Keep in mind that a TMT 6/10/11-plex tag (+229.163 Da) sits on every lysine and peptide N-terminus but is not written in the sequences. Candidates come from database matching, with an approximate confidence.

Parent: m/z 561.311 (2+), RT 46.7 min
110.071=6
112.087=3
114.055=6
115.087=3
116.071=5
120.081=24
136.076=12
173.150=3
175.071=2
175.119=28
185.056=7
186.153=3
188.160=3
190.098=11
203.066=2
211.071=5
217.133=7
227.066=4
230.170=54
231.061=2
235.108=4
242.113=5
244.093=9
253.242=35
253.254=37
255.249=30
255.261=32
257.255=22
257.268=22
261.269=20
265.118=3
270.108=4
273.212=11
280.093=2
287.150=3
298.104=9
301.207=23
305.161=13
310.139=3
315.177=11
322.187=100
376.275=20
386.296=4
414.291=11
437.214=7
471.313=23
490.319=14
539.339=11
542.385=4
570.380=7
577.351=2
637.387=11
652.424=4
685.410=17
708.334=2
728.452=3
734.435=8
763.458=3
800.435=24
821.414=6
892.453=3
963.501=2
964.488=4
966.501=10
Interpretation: ALGVDDFR
Probability correct: 0.99
Mods: only the fixed ones; Formula: C47[13C]4H81N12[15N]O15; Intensity explained: 46%; Bonds covered: 7 of 7; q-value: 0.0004; Protein match: dihydropyrimidinase (KIW84_020590, A0A9D4Y5X2)
Assigned peaks:
110.071=6 ?
112.087=3 immonium R-NH3
114.055=6 ?
115.087=3 ?
116.071=5 ?
120.081=24 immonium F
136.076=12 ?
173.150=3 ?
175.071=2 ?
175.119=28 y1
185.056=7 ?
186.153=3 ?
188.160=3 ?
190.098=11 ?
203.066=2 ?
211.071=5 ?
217.133=7 ?
227.066=4 ?
230.170=54 tag ion
231.061=2 ?
235.108=4 ?
242.113=5 ?
244.093=9 ?
253.242=35 ?
253.254=37 ?
255.249=30 ?
255.261=32 ?
257.255=22 ?
257.268=22 ?
261.269=20 ?
265.118=3 ?
270.108=4 ?
273.212=11 a1
280.093=2 ?
287.150=3 ?
298.104=9 ?
301.207=23 b1
305.161=13 y2-NH3
310.139=3 ?
315.177=11 ?
322.187=100 y2
376.275=20 ?
386.296=4 a2
414.291=11 b2
437.214=7 y3
471.313=23 b3
490.319=14 ?
539.339=11 ?
542.385=4 a4
570.380=7 b4
577.351=2 ?
637.387=11 ?
652.424=4 ?
685.410=17 b5
708.334=2 y6
728.452=3 ?
734.435=8 ?
763.458=3 ?
800.435=24 b6
821.414=6 y7
892.453=3 ?
963.501=2 ?
964.488=4 ?
966.501=10 ?

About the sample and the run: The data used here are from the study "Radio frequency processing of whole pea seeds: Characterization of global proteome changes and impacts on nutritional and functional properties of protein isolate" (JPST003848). In terms of species, the sample is from Lathyrus oleraceus subsp. oleraceus. Sample details: material: seed protein isolate. Proteins were proteolysed with trypsin. What were the spectra measured on? Q Exactive.